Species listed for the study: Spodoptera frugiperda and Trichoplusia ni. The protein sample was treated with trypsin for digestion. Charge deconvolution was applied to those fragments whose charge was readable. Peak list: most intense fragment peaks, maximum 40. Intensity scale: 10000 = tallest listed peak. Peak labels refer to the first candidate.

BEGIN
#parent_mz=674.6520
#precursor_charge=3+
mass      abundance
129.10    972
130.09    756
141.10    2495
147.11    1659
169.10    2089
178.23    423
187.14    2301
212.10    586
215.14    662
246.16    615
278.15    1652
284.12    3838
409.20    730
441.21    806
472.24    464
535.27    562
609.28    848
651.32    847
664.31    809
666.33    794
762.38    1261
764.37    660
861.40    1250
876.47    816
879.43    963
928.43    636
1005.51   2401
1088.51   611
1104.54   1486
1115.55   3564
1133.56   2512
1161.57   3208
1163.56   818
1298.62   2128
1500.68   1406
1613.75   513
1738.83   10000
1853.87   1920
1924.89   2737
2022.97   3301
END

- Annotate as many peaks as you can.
  147.11 y1, 278.15 y2, 409.20 y3, 651.32 y5, 879.43 y7, 1104.54 y9, 1161.57 y10, 1298.62 y11, 764.37 y13^2+, 1738.83 y15, 1853.87 y16, 1924.89 y17, 169.10 b2, 284.12 b3, 1500.68 b14, 1613.75 b15, 129.10 y1-H2O, 130.09 y1-NH3, 141.10 a2, 212.10 PN internal, 441.21 PNTQ internal

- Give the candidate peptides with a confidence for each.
  1. PADPNTQHGPQIDELMMK (confident)

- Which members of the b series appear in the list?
  b2, b3, b14 and b15.